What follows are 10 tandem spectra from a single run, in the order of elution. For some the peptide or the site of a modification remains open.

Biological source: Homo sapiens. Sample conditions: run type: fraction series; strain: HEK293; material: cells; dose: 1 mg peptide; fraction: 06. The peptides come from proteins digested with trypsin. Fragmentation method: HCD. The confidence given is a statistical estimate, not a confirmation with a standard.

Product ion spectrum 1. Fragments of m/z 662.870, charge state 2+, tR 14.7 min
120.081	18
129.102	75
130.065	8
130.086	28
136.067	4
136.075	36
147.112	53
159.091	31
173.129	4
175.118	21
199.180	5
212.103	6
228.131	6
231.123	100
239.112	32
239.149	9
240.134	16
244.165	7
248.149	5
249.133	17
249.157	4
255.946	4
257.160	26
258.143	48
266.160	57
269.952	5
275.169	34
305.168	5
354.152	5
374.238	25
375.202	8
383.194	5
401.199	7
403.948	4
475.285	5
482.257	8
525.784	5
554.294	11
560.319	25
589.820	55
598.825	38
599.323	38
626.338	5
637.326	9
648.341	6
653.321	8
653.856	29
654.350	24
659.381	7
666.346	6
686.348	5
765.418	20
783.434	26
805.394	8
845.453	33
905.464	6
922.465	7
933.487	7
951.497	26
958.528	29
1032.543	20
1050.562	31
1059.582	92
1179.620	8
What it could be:
#1 KHTLGEVWVQK (99%)
Explained intensity: 72%
From protein: 60S ribosomal export protein NMD3 (NMD3, Q96D46)
Measured neutral mass: 1323.725 Da
Ions assigned:
y1-H2O	129.102
y1-NH3	130.086
y1	147.112
immonium W	159.091
int. VQ	228.131
int. HT	239.112
b2-H2O	248.149
b2-NH3	249.133
y2-H2O	257.160
y2-NH3	258.143
b2	266.160
y2	275.169
y3	374.238
int. TLGE	401.199
b9++	525.784
y4	560.319
b10++	589.820
y10++	598.825
y10++ isotope	599.323
b6-H2O	648.341
precursor-H2O++	653.856
precursor-NH3++	654.350
y5	659.381
b6	666.346
b7	765.418
y7	845.453
b8-H2O	933.487
b8	951.497
y8	958.528
b9-H2O	1032.543
b9	1050.562
y9	1059.582
y10-NH3	1179.620

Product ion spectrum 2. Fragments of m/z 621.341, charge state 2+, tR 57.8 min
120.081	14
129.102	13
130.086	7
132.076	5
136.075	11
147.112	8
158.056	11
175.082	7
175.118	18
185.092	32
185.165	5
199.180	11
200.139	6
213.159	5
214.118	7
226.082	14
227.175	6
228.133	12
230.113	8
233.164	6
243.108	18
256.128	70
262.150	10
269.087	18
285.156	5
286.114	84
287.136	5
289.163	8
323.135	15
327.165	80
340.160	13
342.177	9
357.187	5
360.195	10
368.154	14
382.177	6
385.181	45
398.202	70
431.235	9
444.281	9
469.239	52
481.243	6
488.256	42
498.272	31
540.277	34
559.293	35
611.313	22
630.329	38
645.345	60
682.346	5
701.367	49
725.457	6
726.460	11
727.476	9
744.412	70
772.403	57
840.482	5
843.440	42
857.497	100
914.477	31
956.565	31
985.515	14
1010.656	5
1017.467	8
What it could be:
#1 [+43.0058]-NQVLVFVHSR (99%)
Explained intensity: 28%
From protein: U5 small nuclear ribonucleoprotein 200 kDa helicase (SNRNP200, O75643)
Measured neutral mass: 1240.667 Da
Ions assigned:
immonium F	120.081
b1	158.056
y1	175.118
y2	262.150
b2-NH3	269.087
b2	286.114
a3	357.187
b3-NH3	368.154
b3	385.181
b4-NH3	481.243
y5	645.345
y7	857.497
y8	956.565

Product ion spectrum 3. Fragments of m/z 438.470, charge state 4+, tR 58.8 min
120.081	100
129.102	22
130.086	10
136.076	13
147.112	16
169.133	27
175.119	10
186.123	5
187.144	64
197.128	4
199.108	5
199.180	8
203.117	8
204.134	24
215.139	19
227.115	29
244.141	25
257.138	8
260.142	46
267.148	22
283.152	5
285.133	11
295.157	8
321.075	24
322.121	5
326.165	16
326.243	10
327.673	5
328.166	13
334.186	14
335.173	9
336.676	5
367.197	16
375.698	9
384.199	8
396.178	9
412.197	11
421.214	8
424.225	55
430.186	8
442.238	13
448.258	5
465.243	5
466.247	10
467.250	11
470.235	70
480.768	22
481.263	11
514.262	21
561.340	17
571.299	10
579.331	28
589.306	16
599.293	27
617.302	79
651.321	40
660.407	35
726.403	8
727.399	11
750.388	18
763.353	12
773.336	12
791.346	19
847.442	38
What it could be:
#1 [+43.0058]-SRPEFMLPVHFYGK (90%)
Explained intensity: 40%
From protein: Glycogen phosphorylase, liver form (PYGL, P06737)
Measured neutral mass: 1749.851 Da
Ions assigned:
immonium F	120.081
y1-H2O	129.102
y1-NH3	130.086
immonium Y	136.076
y1	147.112
y2-H2O	186.123
y2	204.134
y7+++	283.152
y5++	326.165
int. PVH	334.186
y3	367.197
y6++	375.698
b3	384.199
b6++	396.178
y7++	424.225
y8++	480.768
y4	514.262
y5	651.321
y6	750.388
a6	763.353
b6-H2O	773.336
b6	791.346
y7	847.442

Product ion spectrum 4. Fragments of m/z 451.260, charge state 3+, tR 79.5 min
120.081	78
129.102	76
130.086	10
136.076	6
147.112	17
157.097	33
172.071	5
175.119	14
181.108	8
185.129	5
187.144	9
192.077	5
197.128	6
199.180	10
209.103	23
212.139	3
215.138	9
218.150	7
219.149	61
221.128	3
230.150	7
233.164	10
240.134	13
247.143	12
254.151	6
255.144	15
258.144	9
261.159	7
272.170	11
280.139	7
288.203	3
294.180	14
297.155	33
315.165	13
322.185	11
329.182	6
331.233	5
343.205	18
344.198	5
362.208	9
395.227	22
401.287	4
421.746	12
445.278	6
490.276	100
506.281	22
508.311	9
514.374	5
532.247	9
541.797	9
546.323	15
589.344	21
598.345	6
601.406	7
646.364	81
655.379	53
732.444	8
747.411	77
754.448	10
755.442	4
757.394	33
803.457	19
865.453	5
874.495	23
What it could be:
#1 [+43.0058]-LIAHAGSLTNLAK (99%)
Explained intensity: 27%
From protein: Nucleolar protein 56 (NOP56, O00567)
Measured neutral mass: 1350.758 Da
Ions assigned:
a1	129.102
y1-NH3	130.086
y1	147.112
b1	157.097
y2	218.150
int. GSL-H2O	240.134
int. GSL	258.144
int. AHA	280.139
int. IAH	322.185
int. LTN	329.182
y3	331.233
y4	445.278
y10++	506.281
y11++	541.797
y5	546.323
y12-H2O++	589.344
y12++	598.345
y8	803.457
y9	874.495

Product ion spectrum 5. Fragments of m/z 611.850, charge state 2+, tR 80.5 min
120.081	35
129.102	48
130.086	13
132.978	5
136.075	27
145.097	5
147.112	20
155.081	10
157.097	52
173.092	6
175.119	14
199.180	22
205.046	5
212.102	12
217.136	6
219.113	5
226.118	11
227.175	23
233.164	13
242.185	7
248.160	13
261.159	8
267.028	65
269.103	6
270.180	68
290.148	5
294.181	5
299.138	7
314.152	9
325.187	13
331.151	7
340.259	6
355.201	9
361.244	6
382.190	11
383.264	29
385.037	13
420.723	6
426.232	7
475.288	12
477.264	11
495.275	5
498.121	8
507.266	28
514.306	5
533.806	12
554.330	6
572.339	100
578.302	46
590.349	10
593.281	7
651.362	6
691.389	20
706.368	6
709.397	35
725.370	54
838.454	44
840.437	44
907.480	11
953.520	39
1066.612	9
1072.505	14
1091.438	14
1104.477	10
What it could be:
#1 [+43.0058]-LLLMHPNLTK (99%)
Explained intensity: 56%
From protein: Transmembrane protein 214 (TMEM214, Q6NUQ4)
Measured neutral mass: 1221.685 Da
Ions assigned:
a1	129.102
y1-NH3	130.086
y1	147.112
b1	157.097
int. LL-CO	199.180
int. PN	212.102
int. LL	227.175
a2	242.185
y2	248.160
b2	270.180
int. PNL	325.187
y6++	355.201
y3	361.244
int. LMH	382.190
b3	383.264
y7++	420.723
int. PNLT	426.232
y4	475.288
y8++	477.264
int. LLMH	495.275
b4	514.306
y9++	533.806
y5-H2O	554.330
y5	572.339
b5	651.362
y6-H2O	691.389
y6	709.397
y7	840.437
y8	953.520
y9	1066.612

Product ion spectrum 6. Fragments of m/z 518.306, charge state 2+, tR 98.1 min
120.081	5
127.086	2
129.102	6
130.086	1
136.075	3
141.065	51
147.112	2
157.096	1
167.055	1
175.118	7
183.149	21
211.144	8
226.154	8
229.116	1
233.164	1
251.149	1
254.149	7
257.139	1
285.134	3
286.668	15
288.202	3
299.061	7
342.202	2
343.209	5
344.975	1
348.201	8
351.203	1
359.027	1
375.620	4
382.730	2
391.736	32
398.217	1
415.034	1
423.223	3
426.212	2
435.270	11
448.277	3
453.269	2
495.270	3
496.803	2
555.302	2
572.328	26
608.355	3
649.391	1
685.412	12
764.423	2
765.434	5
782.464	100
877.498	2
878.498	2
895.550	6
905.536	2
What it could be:
#1 [+43.0058]-PLPLHFLR (99%)
Explained intensity: 86%
Measured neutral mass: 1034.597 Da
Ions assigned:
immonium F	120.081
b1	141.065
y1	175.118
int. LP-CO	183.149
int. LP	211.144
a2	226.154
int. LH	251.149
b2	254.149
int. HF-CO	257.139
int. HF	285.134
y4++	286.668
y2	288.202
y5++	343.209
int. PLH	348.201
b3	351.203
y6++	391.736
int. LHF	398.217
y3	435.270
y7++	448.277
int. PLHF	495.270
y4-NH3	555.302
y4	572.328
int. PLHFL	608.355
y5	685.412
y6-NH3	765.434
y6	782.464
y7	895.550

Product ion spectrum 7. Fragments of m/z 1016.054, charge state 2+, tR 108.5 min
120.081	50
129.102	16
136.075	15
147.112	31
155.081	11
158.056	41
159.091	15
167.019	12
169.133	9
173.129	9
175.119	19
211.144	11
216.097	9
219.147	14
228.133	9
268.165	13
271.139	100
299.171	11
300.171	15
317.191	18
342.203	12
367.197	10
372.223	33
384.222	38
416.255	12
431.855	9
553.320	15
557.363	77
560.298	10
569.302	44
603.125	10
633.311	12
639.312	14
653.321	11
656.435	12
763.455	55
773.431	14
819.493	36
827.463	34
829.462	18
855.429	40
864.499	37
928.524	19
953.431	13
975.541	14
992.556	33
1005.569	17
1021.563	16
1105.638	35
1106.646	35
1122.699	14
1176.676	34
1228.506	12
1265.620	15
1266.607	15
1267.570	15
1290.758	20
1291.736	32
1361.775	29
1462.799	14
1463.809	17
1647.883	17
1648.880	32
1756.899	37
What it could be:
#1 [+43.0058]-NLINATNAALQTPLHVAAR (99%)
Explained intensity: 53%
From protein: Serine/threonine-protein phosphatase 6 regulatory ankyrin repeat subunit A (ANKRD28, O15084)
Measured neutral mass: 2030.093 Da
Ions assigned:
b1	158.056
y1	175.119
int. PL	211.144
int. TN	216.097
int. IN	228.133
b2	271.139
int. INA	299.171
y3-NH3	300.171
y3	317.191
b3-NH3	367.197
b3	384.222
y4	416.255
y5	553.320
b5	569.302
b6-NH3	653.321
y7	763.455
b8	855.429
y8	864.499
y18-H2O++	928.524
y9-NH3	975.541
y9	992.556
y10	1105.638
y10 isotope	1106.646
y11	1176.676
y13	1361.775
y14	1462.799
y14 isotope	1463.809
y16	1647.883
y16 isotope	1648.880

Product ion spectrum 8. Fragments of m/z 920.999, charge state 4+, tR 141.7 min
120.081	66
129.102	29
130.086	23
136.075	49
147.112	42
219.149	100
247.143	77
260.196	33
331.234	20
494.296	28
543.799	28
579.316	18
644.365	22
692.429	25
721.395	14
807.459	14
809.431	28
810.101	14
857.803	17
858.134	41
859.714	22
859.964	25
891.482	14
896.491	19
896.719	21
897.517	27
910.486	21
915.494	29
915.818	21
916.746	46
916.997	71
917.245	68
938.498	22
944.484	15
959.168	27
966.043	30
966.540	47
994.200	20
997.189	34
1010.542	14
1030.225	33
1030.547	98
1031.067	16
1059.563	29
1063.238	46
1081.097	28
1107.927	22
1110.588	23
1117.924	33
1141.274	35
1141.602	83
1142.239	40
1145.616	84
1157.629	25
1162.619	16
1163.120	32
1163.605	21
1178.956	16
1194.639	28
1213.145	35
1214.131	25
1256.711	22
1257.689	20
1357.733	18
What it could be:
#1 VFLENVIRDAVTYTEHAKRKTVTAMDVVYALK (99%)
Explained intensity: 72%
From protein: Histone H4 (H4C1, P62805)
Measured neutral mass: 3679.967 Da
Ions assigned:
immonium F	120.081
y1-H2O	129.102
y1-NH3	130.086
immonium Y	136.075
y1	147.112
a2	219.149
b2	247.143
y2	260.196
y3	331.234
y4	494.296
b9++	543.799
b10++	579.316
y17+++	644.365
y6	692.429
y7	807.459
b22+++	857.803
b22+++ isotope	858.134
b23+++	891.482
y16++	897.517
precursor-NH3++++	916.746
precursor-NH3++++ isotope	916.997
precursor-NH3++++ 2nd isotope	917.245
y8	938.498
b16++	944.484
y17++	966.043
y17++ isotope	966.540
b26+++	997.189
b28+++	1063.238
y19++	1081.097
y29+++	1107.927
y10	1110.588
b30+++	1141.274
b30+++ isotope	1141.602
y30+++	1145.616
b10	1157.629
y20++	1162.619
y20++ isotope	1163.120
b31+++	1178.956
y31+++	1194.639
y21++	1213.145
b11	1256.711
b12	1357.733

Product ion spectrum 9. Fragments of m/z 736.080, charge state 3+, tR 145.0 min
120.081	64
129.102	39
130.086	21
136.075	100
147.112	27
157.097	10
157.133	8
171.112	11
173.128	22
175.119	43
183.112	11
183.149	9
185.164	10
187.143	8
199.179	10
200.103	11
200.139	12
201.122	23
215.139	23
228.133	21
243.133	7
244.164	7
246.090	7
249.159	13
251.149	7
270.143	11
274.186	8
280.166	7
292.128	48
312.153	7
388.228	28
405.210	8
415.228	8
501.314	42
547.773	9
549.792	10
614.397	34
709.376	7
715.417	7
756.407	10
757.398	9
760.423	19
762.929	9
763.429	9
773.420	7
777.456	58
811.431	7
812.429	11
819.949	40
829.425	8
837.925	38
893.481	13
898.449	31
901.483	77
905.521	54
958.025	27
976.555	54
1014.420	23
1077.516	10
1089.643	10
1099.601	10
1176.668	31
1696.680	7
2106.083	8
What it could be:
#1 QVTITGSAASISLAQYLINVR at M+1 (90%)
Explained intensity: 55%
From protein: Poly(rC)-binding protein 2 (PCBP2, Q15366)
Measured neutral mass: 2205.218 Da (M+1 peak)
Ions assigned:
immonium Y	136.075
int. VT-CO	173.128
y1	175.119
int. VT-H2O	183.112
int. TI-CO	187.143
int. AQ	200.103
a2	200.139
int. VT	201.122
int. TI	215.139
b2	228.133
y2	274.186
int. QY	292.128
b3-NH3	312.153
y3	388.228
int. QYL	405.210
y4	501.314
y5	614.397
y13-H2O++	715.417
y6-NH3	760.423
y6	777.456
b9-H2O	811.431
b9-H2O isotope	812.429
b10-H2O	898.449
y7	905.521
y8	976.555
y9	1089.643
y10	1176.668

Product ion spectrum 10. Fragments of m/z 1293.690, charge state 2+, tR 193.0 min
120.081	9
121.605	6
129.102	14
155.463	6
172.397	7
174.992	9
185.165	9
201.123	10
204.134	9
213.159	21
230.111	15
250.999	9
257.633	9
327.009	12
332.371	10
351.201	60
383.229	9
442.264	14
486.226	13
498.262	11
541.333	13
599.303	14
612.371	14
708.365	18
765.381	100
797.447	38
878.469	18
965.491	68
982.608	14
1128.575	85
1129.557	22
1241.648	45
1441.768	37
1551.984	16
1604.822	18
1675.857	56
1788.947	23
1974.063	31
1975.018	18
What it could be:
#1 VLVTGAAGQ[+0.9840]IAYSLLYSIGNGSVFGK (80%)
#2 VLVTGAAGQIAYSLLYSIGNGSVFGK at M+1 (20%)
From protein: Malate dehydrogenase, cytoplasmic (MDH1, P40925)
Measured neutral mass: 2585.365 Da
Ions assigned (top candidate):
immonium F	120.081
y1-H2O	129.102
a2	185.165
int. VT	201.123
y2	204.134
b2	213.159
int. TGA	230.111
y3	351.201
b6	541.333
b7	612.371
y7	708.365
y8	765.381
y9	878.469
y10	965.491
y11	1128.575
y23-NH3++	1129.557
y12	1241.648
y14	1441.768
y15	1604.822
y16	1675.857
y17	1788.947
y19	1975.018